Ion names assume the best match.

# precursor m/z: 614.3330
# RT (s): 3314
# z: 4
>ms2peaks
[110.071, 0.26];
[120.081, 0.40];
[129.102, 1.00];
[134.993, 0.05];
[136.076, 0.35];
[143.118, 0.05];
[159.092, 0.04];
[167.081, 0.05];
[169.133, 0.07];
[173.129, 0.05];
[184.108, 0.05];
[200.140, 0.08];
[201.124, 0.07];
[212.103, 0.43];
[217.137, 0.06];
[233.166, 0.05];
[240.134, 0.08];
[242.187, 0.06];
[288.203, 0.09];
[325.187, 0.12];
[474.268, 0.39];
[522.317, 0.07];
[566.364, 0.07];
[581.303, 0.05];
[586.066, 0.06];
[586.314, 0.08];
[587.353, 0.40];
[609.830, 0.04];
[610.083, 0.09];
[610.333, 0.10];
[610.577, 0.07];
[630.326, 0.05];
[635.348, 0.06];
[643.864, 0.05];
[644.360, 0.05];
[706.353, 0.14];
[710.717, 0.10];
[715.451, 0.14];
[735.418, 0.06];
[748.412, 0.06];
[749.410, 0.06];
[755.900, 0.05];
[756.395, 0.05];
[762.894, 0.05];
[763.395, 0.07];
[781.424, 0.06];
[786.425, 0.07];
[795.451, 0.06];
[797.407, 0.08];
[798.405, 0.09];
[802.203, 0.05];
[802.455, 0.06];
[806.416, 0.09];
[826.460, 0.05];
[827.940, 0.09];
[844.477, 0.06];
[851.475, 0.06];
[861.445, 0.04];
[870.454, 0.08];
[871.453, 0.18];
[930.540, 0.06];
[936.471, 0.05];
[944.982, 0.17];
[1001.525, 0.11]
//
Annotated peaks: {"110.071": "imm. H", "120.081": "imm. F", "173.129": "int(LS-CO)", "184.108": "a2+", "201.124": "int(LS)", "212.103": "b2+", "242.187": "int(IK)", "288.203": "y2+", "325.187": "b3+", "474.268": "y4+", "522.317": "y9++", "566.364": "b5+", "581.303": "y16+++", "587.353": "y5+", "609.830": "precursor-H2O++++", "610.083": "precursor-NH3++++", "610.333": "precursor-NH3++++ 13C", "630.326": "y17+++", "635.348": "y11-NH3++", "643.864": "y11++", "644.360": "y11++ 13C", "706.353": "b13++", "710.717": "y19+++", "715.451": "y6+", "748.412": "y20+++", "755.900": "y13++", "756.395": "y13++ 13C", "762.894": "b14++", "763.395": "b14++ 13C", "786.425": "y21+++", "797.407": "b15-H2O++", "806.416": "b15++", "827.940": "y15++", "861.445": "b16-H2O++", "870.454": "b16++", "871.453": "y16++", "930.540": "y8+", "936.471": "y17-NH3++", "944.982": "y17++", "1001.525": "y18++"}
Leading candidate: PNIKIFSGSSHQDLSQKIADRL, firm
Mods: none
Chemical formula: C107H176N32O34
Monoisotopic mass: 2453.3027 Da
Backbone bonds with an ion: 16 of 21
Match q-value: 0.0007

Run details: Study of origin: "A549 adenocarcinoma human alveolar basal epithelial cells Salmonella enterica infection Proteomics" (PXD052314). The study's record names Escherichia coli and Homo sapiens. The sample: strain: A549; material: cells. No enzymatic digestion preceded the measurement of these peptides. Instrument: Orbitrap Exploris 480, HCD.